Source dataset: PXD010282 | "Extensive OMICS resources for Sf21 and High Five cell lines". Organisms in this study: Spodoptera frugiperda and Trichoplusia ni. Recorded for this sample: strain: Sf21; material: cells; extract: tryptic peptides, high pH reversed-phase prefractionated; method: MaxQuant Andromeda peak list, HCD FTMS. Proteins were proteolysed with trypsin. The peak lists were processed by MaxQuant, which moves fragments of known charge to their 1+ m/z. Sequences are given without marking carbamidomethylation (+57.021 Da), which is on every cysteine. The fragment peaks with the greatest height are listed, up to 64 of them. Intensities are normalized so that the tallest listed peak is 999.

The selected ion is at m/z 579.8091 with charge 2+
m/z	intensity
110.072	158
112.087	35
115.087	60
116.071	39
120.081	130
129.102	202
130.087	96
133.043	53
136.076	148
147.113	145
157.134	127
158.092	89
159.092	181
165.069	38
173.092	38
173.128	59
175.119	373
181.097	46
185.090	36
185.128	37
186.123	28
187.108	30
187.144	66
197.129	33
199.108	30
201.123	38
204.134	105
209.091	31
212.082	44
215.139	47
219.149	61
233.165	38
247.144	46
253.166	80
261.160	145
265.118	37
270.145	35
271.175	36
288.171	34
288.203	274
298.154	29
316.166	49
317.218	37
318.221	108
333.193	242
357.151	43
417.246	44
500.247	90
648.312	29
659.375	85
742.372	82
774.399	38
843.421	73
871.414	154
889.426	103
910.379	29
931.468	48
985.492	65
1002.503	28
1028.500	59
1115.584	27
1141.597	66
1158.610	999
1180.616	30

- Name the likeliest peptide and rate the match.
  IRDDLEELR
Estimated confidence: secure, 99%

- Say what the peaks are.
  y1 175.119; y2 288.203; y3 417.246; y5 659.375; y6 774.399; y7 889.426; b4 500.247; b6 742.372; b7 871.414; y1-NH3 158.092; y2-NH3 271.175; y8-NH3 1028.500; b2-NH3 253.166; a7 843.421; precursor 1158.610; Imm-R-NH3 112.087

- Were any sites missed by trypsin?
  Uncut after R2; total 1.

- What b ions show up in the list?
  b4, b6 and b7.

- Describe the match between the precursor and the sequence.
  That is an error of -0.3 ppm, since the calculated m/z is 579.8093.

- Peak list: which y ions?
  y1, y2, y3, y5, y6 and y7.